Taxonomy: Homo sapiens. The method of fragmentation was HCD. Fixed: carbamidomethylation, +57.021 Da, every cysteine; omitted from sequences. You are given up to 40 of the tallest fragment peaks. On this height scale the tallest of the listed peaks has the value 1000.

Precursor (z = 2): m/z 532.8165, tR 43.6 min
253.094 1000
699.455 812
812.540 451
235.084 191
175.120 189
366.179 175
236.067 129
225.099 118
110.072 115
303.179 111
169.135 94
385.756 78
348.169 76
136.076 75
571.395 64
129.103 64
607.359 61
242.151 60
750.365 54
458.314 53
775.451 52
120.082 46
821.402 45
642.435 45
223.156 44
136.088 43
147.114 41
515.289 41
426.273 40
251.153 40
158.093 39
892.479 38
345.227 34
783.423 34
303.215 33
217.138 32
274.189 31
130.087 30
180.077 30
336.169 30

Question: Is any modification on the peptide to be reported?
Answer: No, there is none to report.

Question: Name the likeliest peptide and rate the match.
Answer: DHIGALLAVR
Match confidence: 0.99

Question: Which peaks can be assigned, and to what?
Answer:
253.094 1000 b2
699.455 812 y7
812.540 451 y8
235.084 191 b2-H2O
175.120 189 y1
366.179 175 b3
236.067 129 unknown
225.099 118 a2
110.072 115 immonium H
303.179 111 unknown
169.135 94 unknown
385.756 78 unknown
348.169 76 b3-H2O
136.076 75 unknown
571.395 64 y5
129.103 64 unknown
607.359 61 unknown
242.151 60 IGA internal
750.365 54 unknown
458.314 53 y4
775.451 52 unknown
120.082 46 unknown
821.402 45 unknown
642.435 45 y6
223.156 44 HI-CO internal
136.088 43 unknown
147.114 41 unknown
515.289 41 unknown
426.273 40 unknown
251.153 40 HI internal
158.093 39 y1-NH3
892.479 38 unknown
345.227 34 y3
783.423 34 unknown
303.215 33 unknown
217.138 32 unknown
274.189 31 y2
130.087 30 unknown
180.077 30 unknown
336.169 30 unknown

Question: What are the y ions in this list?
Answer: y1, y2, y3, y4, y5, y6, y7 and y8.

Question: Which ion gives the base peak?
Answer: What appears at m/z 253.094 is b2, namely the first 2 residues (DH), charge 1+.

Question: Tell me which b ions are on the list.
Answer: b2 and b3.